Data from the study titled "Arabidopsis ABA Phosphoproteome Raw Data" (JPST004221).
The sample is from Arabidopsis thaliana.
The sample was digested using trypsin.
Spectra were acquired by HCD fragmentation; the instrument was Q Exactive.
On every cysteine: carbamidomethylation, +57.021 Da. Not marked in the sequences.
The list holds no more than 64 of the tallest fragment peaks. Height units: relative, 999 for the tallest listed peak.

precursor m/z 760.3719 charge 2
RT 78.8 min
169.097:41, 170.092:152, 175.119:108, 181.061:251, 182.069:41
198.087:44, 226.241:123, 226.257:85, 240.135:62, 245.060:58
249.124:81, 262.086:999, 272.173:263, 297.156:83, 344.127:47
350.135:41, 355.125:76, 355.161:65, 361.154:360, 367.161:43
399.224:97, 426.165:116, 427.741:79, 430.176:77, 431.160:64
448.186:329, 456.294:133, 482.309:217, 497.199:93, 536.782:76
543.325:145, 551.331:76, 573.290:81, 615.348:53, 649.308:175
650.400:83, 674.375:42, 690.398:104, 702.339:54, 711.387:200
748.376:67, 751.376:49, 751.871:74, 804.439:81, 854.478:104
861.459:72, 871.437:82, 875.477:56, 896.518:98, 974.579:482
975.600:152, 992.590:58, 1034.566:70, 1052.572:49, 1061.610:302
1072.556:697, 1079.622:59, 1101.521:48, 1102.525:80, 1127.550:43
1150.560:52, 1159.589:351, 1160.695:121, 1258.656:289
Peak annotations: 175.119 = y1, 272.173 = y2, 482.309 = y4, 649.308 = y5, 748.376 = y6, 861.459 = y7, 1072.556 = y9, 536.782 = y9^2, 1159.589 = y10, 1258.656 = y11, 262.086 = b2, 361.154 = b3, 448.186 = b4, 871.437 = b8, 551.331 = y5-H3PO4, 650.400 = y6-H3PO4, 974.579 = y9-H3PO4, 1061.610 = y10-H3PO4, 198.087 = b2-CH4SO, 245.060 = b2-NH3, 297.156 = b3-CH4SO, 344.127 = b3-NH3, 430.176 = b4-H2O, 431.160 = b4-NH3, 711.387 = precursor-H3PO4^2
Match: NM[Oxidation]VSPNLVS[Phospho]PLPR (very high)
Molecular formula: C62H107N18O22PS
Calculated mass: 1518.7266 Da
Explained intensity: 63%
Bonds covered: 9 of 12